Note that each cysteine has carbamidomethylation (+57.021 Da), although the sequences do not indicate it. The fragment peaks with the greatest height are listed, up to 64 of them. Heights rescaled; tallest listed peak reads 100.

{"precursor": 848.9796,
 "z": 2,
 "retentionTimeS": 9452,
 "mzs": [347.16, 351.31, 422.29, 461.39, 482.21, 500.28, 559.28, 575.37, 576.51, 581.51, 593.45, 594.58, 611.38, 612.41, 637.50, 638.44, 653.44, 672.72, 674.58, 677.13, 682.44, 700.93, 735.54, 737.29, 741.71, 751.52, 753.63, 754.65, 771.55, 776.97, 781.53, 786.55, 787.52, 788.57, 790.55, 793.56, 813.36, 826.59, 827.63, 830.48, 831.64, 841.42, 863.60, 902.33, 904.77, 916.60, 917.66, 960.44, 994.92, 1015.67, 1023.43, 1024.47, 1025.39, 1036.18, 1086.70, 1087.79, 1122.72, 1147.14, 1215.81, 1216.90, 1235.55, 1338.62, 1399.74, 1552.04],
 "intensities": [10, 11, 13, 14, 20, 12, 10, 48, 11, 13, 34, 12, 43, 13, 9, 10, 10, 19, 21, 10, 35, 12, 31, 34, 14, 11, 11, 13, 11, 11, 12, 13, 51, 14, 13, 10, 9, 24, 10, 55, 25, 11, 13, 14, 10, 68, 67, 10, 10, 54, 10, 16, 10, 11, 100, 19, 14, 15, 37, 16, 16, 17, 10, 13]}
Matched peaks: 482.21 (b4+) | 575.37 (y5+) | 576.51 (y5+ isotope) | 593.45 (b5-H2O+) | 594.58 (b5-H2O+ isotope) | 611.38 (b5+) | 612.41 (b5+ isotope) | 672.72 (y12++) | 674.58 (y6+) | 682.44 (b6+) | 737.29 (y13++) | 781.53 (b7+) | 787.52 (y7+) | 788.57 (y7+ isotope) | 793.56 (y14++) | 916.60 (y8+) | 1015.67 (y9+) | 1086.70 (y10+) | 1087.79 (y10+ isotope) | 1122.72 (b10+) | 1215.81 (y11+) | 1216.90 (y11+ isotope) | 1338.62 (b12+)
ID: (pyro)-QIEKEAVEIVSEVLK (0.99)
Modifications: cyclisation to pyroglutamate on the N-terminus; Calculated monoisotopic mass: 1695.9295 Da; Precursor error: +8.9 ppm; Matched intensity: 53%; Backbone bonds with an ion: 11 of 14; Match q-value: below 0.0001; Neutral mass: 1695.945 Da

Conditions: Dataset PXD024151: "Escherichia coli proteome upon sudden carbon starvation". Derived from Escherichia coli. Proteins were proteolysed with trypsin. Instrument: LTQ Orbitrap Elite; fragmentation: CID. Fragment m/z values are accurate only to about 0.5.